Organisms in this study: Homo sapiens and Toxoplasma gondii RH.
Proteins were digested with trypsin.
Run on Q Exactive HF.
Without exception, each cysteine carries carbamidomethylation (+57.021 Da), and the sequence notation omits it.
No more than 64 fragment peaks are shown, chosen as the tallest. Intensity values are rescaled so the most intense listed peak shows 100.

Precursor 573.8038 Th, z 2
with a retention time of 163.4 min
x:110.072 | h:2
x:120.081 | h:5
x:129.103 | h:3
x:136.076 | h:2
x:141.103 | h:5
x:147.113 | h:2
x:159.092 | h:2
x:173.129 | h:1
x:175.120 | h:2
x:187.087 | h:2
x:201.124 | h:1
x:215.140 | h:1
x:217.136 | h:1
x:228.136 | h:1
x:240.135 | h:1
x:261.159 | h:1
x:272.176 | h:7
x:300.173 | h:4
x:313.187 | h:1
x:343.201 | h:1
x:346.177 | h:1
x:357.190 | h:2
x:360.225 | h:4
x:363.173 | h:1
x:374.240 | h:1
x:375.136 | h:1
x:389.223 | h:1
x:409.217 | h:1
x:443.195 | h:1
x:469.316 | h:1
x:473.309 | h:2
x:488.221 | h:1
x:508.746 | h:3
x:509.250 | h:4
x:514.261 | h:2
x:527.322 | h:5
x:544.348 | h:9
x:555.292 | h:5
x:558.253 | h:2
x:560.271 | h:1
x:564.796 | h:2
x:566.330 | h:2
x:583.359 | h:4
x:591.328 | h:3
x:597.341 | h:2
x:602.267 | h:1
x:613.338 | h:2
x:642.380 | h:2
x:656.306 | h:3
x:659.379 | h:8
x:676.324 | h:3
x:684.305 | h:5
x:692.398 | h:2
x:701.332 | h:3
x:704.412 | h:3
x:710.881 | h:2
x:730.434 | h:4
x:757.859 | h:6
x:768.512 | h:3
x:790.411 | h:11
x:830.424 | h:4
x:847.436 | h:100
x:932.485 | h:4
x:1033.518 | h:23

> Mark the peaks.
147.113 → y1
360.225 → y3
473.309 → y4
544.348 → y5
659.379 → y6
790.411 → y7
847.436 → y8
1033.518 → y9
300.173 → b2
357.190 → b3
129.103 → y1-H2O
343.201 → y3-NH3
527.322 → y5-NH3
508.746 → y9-NH3 2+
272.176 → a2
564.796 → parent-H2O 2+
228.136 → int. LN
375.136 → int. GMDA
159.092 → imm W
509.250 → y9-NH3 2+ isotope

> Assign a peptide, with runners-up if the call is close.
LWGMDALNVK 0.99

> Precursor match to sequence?
Since the calculated m/z is 573.8024, the error works out to +2.4 ppm.

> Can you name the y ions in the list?
y1, y3, y4, y5, y6, y7, y8 and y9.

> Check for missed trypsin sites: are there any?
None.

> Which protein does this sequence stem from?
subtilisin (BN1205_045170, V4YYL6, Toxoplasma gondii), residues 226 to 235.